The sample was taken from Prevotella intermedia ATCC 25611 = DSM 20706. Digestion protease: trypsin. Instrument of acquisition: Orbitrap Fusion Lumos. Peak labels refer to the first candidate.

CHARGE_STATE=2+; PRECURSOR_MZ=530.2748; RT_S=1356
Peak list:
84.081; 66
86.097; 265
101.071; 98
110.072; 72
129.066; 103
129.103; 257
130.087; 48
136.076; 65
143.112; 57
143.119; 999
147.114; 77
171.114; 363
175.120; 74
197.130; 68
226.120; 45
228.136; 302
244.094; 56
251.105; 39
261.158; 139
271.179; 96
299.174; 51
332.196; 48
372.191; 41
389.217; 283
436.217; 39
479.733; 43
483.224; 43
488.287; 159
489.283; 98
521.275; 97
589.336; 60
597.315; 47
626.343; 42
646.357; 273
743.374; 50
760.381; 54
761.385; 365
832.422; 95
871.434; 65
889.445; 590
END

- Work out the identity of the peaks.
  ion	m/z
y1	147.11
y2	261.16
y3	332.20
y4	389.22
y5	488.29
y6	589.34
y7	646.36
y8	761.39
y9	832.42
y10	889.45
b2	171.11
b3	228.14
b4	299.17
y1-18	129.10
y1-17	130.09
y4-17	372.19
y8-18	743.37
y10-18	871.43
y10-18^2+	436.22
a2	143.12
a4	271.18
precursor-18^2+	521.28
GA-28 internal	101.07
GA internal	129.07
GAD internal	244.09
K-17 immonium	84.08
L/I immonium	86.10

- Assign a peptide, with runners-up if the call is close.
  #1 GLGADGTVGANK (prob. 99%)

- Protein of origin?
  Pyruvate:ferredoxin (Flavodoxin) oxidoreductase (nifJ, A0A2M8TLQ2), residues 425 to 436; it is shared, with other genes numbering 2.

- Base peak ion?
  mz=143.119; ion=a2; description=the first 2 residues (GL), charge 1+, minus CO